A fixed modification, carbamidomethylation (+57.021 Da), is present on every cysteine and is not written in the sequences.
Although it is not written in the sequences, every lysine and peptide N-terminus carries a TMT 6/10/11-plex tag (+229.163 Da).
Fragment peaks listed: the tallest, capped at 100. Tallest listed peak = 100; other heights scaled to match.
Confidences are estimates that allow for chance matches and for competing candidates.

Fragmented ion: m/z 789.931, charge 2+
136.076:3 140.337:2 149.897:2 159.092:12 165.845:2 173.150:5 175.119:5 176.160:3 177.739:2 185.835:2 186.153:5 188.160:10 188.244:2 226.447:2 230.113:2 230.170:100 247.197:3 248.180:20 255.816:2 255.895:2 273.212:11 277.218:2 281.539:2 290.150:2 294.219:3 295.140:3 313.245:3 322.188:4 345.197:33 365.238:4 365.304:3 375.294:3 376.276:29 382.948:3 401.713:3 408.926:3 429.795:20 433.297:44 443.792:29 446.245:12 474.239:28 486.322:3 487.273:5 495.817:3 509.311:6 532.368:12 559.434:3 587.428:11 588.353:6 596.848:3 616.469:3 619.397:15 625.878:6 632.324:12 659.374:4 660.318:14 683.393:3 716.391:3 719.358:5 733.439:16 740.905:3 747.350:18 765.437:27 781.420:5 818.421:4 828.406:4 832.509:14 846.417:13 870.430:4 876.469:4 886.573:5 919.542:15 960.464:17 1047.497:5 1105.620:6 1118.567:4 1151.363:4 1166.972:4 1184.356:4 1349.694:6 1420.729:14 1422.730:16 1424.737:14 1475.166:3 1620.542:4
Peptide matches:
* DEWSVNSVGK (confident, 99%)
Formula: C64[13C]8H113N15[15N]2O22
Monoisotopic mass: 1577.8455 Da
Intensity explained: 56%
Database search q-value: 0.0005
From protein: Serotransferrin (TF, P02787)
Protein's organism: Homo sapiens
Measured neutral mass: 1577.847 Da
Annotated peaks:
  159.092 imm W
  230.170 cleaved tag
  345.197 b1
  376.276 y1
  433.297 y2
  446.245 a2
  474.239 b2
  532.368 y3
  619.397 y4
  632.324 a3
  660.318 b3
  719.358 a4
  733.439 y5
  747.350 b4
  781.420 precursor-NH3++
  818.421 a5
  828.406 b5-H2O
  832.509 y6
  846.417 b5
  919.542 y7
  960.464 b6
  1047.497 b7
  1105.620 y8

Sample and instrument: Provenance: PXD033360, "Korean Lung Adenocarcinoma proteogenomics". In terms of species, the sample is from Homo sapiens. Experimental condition: material: lung tissue; clinical group: never-smoker lung adenocarcinoma without EGFR or ALK alteration; extract: tryptic peptides, high-pH reversed-phase fraction, global proteome; fraction: 10. The proteins had been digested by trypsin. Fragment spectra were generated by HCD and measured on Q Exactive.